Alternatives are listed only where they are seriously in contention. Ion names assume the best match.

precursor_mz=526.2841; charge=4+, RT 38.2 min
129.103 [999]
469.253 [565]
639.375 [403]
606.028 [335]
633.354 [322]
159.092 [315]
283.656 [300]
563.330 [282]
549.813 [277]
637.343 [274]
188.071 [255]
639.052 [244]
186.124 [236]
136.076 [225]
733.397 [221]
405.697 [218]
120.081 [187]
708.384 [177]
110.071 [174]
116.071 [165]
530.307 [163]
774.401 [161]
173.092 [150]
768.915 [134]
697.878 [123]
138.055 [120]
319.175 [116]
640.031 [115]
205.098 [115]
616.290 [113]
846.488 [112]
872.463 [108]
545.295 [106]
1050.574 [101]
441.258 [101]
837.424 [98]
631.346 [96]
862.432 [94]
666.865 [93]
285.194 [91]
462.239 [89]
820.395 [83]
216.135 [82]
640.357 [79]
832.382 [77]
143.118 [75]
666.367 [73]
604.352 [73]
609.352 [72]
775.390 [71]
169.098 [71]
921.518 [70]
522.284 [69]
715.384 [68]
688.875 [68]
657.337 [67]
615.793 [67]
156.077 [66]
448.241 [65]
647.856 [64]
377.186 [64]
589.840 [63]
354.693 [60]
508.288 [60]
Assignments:
205.098: y1 +W
1050.574: y8
589.840: y9++ +K
633.354: y10++ +S
697.878: y11++ +E
733.397: y12++ +A
768.915: y13++ +A
545.295: y14+++ +P
469.253: b5
283.656: b6++ +P
637.343: b7 +A
319.175: b7++
708.384: b8 +A
354.693: b8++
837.424: b9 +E
872.463: y16-H2O++
820.395: b9-NH3
441.258: a5
609.352: a7
136.076: imm(Y)
159.092: imm(W)
ID: PRSGAPAAESKEIVRGYKW
Reliability: near certain, 99%
Other contenders: none close
Modified residues: none | Chemical formula: C94H148N28O27 | Calculated monoisotopic mass: 2101.1069 Da | Mass error: +0.2 ppm | Matched intensity: 36% | Backbone bonds with an ion: 8 of 18 | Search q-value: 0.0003 | Source protein: 14 kDa phosphohistidine phosphatase (PHPT1, Q9NRX4) | Location: 31-49 | Species: Homo sapiens | Order not shown by the fragments: P1-A5, E12-K18

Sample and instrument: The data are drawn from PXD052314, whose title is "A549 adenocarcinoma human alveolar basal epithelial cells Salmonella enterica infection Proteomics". The study's record names Escherichia coli and Homo sapiens. Conditions of this sample: strain: A549; material: cells. Sample preparation did not include digestion with a protease. Run on Orbitrap Exploris 480, fragmented with HCD.